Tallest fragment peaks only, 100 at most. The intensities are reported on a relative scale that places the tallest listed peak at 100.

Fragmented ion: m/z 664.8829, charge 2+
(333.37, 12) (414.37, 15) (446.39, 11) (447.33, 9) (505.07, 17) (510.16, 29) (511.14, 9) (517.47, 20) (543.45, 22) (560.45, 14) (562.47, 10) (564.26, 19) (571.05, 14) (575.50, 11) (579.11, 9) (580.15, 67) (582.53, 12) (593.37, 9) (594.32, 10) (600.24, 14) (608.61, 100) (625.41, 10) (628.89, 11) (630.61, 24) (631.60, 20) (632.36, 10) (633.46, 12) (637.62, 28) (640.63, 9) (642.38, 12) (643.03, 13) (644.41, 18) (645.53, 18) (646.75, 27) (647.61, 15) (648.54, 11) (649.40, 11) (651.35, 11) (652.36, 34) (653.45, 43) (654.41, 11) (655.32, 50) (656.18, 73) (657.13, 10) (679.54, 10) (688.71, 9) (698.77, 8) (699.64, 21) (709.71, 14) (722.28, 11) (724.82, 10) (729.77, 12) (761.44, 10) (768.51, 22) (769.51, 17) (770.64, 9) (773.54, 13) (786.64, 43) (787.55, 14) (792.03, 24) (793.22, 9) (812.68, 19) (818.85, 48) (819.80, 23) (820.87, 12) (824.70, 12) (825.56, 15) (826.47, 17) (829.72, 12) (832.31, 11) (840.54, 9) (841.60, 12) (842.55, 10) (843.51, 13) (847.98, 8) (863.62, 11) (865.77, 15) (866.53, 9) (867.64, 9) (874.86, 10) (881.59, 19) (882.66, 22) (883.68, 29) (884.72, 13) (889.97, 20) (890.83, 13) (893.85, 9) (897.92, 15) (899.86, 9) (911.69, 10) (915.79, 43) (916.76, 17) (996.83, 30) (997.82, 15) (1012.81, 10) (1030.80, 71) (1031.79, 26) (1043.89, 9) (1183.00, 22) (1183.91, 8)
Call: IGKDEGVLALWK (prob. 99%)
Precursor error: +0.9 ppm
Peak identities: 608.61 is y11++, 656.18 is precursor-H2O++, 1030.80 is y9, 580.15 is y10++, 786.64 is y7, 915.79 is y8, 996.83 is b10, 883.68 is b9, 1031.79 is y9 isotope, 630.61 is y5, 1183.00 is b11, 543.45 is b5, 699.64 is b7, 517.47 is y4, 812.68 is b8, 916.76 is y8 isotope, 865.77 is b9-H2O, 414.37 is b4, 997.82 is b10 isotope, 787.55 is y7 isotope, 884.72 is b9 isotope, 729.77 is y6, 582.53 is b6-H2O, 333.37 is y2, 446.39 is y3, 1183.91 is b11 isotope

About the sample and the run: The analysed material came from Selaginella moellendorffii. Sample details: run type: fraction series; material: green tissue; extract: native protein extract, size exclusion chromatography; fraction: SEC fraction 23. Peptides were produced with trypsin as the protease. Instrument of acquisition: Orbitrap Fusion Lumos. Expect fragment mass errors of up to 0.5 m/z.